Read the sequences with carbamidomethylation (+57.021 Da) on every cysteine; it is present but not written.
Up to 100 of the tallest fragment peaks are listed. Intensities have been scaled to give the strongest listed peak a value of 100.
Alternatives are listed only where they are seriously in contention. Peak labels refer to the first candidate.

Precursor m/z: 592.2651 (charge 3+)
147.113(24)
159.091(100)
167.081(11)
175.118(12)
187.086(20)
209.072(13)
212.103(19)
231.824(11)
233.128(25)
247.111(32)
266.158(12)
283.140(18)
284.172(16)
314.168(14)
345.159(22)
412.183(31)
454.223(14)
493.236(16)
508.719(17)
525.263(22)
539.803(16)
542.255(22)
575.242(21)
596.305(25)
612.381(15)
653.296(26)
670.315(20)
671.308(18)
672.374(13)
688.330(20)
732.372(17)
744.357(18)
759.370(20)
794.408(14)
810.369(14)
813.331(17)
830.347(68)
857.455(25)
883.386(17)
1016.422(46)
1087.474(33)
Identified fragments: {"147.113": "y1", "159.091": "imm. W", "212.103": "internal PN", "233.128": "a2", "283.140": "internal PNA", "284.172": "y2", "314.168": "internal AEL", "412.183": "internal PNAE", "508.719": "y7++", "525.263": "internal PNAEL", "542.255": "y4", "575.242": "b5", "596.305": "internal PNAELA", "653.296": "y5-NH3", "670.315": "y5", "671.308": "b6-NH3", "688.330": "b6", "759.370": "b7", "813.331": "y6-NH3", "830.347": "y6", "1016.422": "y7", "1087.474": "y8"}
Putative IDs:
1) YPNAELAWCQEEHK | firm
Share of listed intensity explained: 67%
Backbone bonds with an ion: 8 of 13
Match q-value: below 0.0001
Protein's organism: Homo sapiens
Measured neutral mass: 1773.773 Da

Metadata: Organism of origin: Homo sapiens. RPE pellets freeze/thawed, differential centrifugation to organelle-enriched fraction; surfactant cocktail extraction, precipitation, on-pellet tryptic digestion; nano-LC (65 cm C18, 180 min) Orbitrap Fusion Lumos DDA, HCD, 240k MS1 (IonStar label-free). Sample details: material: retinal pigment epithelium, organelle-enriched fraction; clinical group: no AMD (Minnesota Grading System stage 1). Cleaved with trypsin. Spectra from Orbitrap Fusion Lumos.